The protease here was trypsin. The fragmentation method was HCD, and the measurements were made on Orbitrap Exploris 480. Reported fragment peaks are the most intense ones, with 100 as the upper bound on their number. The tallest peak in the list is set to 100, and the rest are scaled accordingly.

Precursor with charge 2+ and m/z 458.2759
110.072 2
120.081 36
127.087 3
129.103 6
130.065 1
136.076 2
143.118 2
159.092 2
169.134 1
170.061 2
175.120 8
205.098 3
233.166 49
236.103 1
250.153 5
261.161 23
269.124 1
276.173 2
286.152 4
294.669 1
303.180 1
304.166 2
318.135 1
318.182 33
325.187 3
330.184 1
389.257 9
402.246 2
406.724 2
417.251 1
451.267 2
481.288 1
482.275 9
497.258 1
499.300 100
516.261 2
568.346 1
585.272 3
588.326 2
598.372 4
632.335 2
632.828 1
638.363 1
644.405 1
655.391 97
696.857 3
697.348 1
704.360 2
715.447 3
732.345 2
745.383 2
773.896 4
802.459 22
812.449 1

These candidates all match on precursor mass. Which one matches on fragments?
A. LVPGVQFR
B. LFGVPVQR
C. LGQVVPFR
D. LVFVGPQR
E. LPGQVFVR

Pick B, LFGVPVQR. Matched fragment ions of the b and y series: 2 for A, 11 for B, 2 for C, 3 for D and 2 for E.

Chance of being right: 0.99
Peak identities:
F immonium	120.081
y1	175.120
internal FG	205.098
a2	233.166
y4 2+	250.153
b2	261.161
y2-NH3	286.152
y2	303.180
internal FGV	304.166
b3	318.182
internal PVQ	325.187
a4	389.257
y3	402.246
b4	417.251
y4-H2O	481.288
y4-NH3	482.275
y4	499.300
y5	598.372
y6-NH3	638.363
y6	655.391
y7	802.459